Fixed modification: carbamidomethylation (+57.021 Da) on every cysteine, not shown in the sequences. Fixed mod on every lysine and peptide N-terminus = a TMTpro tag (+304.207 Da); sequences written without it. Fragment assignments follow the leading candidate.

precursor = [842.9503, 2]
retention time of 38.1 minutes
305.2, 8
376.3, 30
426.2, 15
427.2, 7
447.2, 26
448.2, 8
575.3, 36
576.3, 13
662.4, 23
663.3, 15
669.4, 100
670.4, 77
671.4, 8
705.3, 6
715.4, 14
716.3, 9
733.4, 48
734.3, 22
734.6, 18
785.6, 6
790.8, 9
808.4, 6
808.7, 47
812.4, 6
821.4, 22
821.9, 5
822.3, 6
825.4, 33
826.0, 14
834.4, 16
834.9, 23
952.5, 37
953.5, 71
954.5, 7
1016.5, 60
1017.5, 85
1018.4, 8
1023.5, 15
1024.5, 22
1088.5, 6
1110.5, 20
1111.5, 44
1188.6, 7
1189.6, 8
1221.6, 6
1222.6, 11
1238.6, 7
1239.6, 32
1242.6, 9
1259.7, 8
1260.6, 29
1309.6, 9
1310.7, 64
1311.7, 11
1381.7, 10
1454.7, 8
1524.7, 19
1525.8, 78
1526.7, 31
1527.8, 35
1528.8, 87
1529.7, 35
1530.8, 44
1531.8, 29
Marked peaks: {"426.2": "y4", "669.4": "y7", "952.5": "y10", "1023.5": "y11", "1110.5": "y12", "1238.6": "y13", "1309.6": "y14", "376.3": "b1", "447.2": "b2", "575.3": "b3", "662.4": "b4", "733.4": "b5", "1016.5": "b8", "1188.6": "b10", "1259.7": "b11", "1221.6": "y13-17", "715.4": "b5-18", "812.4": "b6-18", "1242.6": "b11-17", "705.3": "a5", "834.9": "p-17^2", "448.2": "b2 iso1", "576.3": "b3 iso1", "734.3": "b5 iso1"}
Peptide: AAQSAPADATAPGPR (prob. 99%)
Chemical formula: C65[13C]7H118N20[15N]2O24; Precursor mass error: -0.3 ppm; Bond coverage: 8 of 14; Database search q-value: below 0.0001; From protein: Putative transport protein (KY5_1231, A0A291Q3G1); Protein positions: 388-402; Observed mass: 1683.886 Da; Order taken from the database: P6-D8, A9-T10, P12-R15

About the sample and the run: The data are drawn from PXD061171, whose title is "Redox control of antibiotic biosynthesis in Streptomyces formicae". The sample analysed here came from Streptomyces formicae. Recorded for this sample: material: whole-cell biomass; medium: SFM agar; time: 5 days growth. Digested with trypsin. Fragmentation was carried out by CID, with Orbitrap Eclipse as the instrument. Expect fragment mass errors of up to 0.5 m/z.